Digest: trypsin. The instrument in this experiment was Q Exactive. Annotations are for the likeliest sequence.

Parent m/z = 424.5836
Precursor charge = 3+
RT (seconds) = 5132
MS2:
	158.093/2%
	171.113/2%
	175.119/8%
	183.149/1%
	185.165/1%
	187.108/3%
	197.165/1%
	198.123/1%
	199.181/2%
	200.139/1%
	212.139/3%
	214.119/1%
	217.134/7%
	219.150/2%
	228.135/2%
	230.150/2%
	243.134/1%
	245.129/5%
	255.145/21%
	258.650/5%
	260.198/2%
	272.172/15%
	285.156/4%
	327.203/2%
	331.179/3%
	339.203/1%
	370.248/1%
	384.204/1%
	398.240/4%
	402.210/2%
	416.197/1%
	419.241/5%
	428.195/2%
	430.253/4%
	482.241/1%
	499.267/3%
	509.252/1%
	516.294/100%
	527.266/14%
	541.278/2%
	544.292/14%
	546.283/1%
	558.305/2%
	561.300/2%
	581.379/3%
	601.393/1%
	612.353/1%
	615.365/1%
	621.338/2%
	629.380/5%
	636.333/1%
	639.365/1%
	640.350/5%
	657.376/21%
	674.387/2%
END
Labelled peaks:
175.119 → y1
272.172 → y2
419.241 → y3
516.294 → y4
258.650 → y4(2+)
615.365 → y5
331.179 → b3
430.253 → b4
544.292 → b5
657.376 → b6
158.093 → y1-NH3
255.145 → y2-NH3
402.210 → y3-NH3
499.267 → y4-NH3
527.266 → b5-NH3
639.365 → b6-H2O
640.350 → b6-NH3
629.380 → a6
171.113 → internal AV
200.139 → internal NL-CO
214.119 → internal VN
217.134 → internal PF-CO
228.135 → internal NL
245.129 → internal PF
285.156 → internal AVN
327.203 → internal VNL
398.240 → internal AVNL
416.197 → internal MAVN
Best hit: KMAVNLVPFPR (0.99)
Explained intensity: 85%; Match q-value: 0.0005; Protein: Tubulin beta chain (A1YZ12); Location: 237-247